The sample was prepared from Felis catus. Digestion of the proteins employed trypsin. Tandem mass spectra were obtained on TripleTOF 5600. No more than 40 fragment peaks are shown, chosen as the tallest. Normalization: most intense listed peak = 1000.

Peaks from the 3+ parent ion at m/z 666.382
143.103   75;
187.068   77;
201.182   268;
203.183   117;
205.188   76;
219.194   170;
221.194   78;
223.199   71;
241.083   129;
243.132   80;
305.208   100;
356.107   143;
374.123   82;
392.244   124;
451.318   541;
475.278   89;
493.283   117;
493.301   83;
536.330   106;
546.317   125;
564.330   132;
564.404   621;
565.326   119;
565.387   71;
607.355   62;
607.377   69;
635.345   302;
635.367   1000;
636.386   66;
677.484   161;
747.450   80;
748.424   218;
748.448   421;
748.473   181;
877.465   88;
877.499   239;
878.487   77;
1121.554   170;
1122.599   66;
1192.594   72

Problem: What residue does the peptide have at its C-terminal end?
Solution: It is lysine (K).

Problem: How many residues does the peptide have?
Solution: The peptide is 13 residues long.

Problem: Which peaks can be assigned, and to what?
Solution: 243.132 int(LE), 392.244 b1, 451.318 y1, 475.278 b2-H2O, 536.330 a3, 546.317 b3-H2O, 564.330 b3, 564.404 y2, 635.367 b4, 677.484 y3, 748.448 b5, 877.499 b6, 1121.554 b8, 1192.594 b9

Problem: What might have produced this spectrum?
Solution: [+304.2054]-STAALEEDAQILK[+304.2054] (confident)

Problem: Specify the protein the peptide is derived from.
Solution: Rho guanine nucleotide exchange factor 7 (ARHGEF7, A0ABI7WKF2), residues 741 to 753; number of other genes with the same peptide: 1.